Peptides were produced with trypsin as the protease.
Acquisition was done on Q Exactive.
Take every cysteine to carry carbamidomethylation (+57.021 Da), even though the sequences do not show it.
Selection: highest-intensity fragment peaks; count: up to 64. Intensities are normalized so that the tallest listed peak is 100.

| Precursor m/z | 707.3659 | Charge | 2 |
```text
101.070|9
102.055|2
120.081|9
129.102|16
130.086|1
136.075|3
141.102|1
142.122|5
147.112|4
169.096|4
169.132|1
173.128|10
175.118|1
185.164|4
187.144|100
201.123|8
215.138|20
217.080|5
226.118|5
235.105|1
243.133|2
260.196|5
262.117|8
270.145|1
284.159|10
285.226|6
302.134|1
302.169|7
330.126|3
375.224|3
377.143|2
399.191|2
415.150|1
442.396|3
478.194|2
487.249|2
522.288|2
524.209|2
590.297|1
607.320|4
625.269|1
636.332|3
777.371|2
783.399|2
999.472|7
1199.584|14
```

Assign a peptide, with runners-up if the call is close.
TISLSEFNFDKL, 99%

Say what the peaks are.
ion	m/z
immonium E	102.055
immonium F	120.081
internal IS-CO	173.128
a2	187.144
internal IS	201.123
b2	215.138
internal SE	217.080
y2	260.196
internal FN	262.117
b3-H2O	284.159
b3	302.169
y3	375.224
internal NFD	377.143
internal SEFN	478.194
y4	522.288
internal FNFD	524.209
y5	636.332
y6	783.399
y8	999.472
y10	1199.584

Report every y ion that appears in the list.
y2, y3, y4, y5, y6, y8 and y10.

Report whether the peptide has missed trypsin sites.
1 left uncut: after K11.

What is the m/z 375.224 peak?
The annotation at m/z 375.224 is y3, which stands for the last 3 residues (DKL), charge 1+.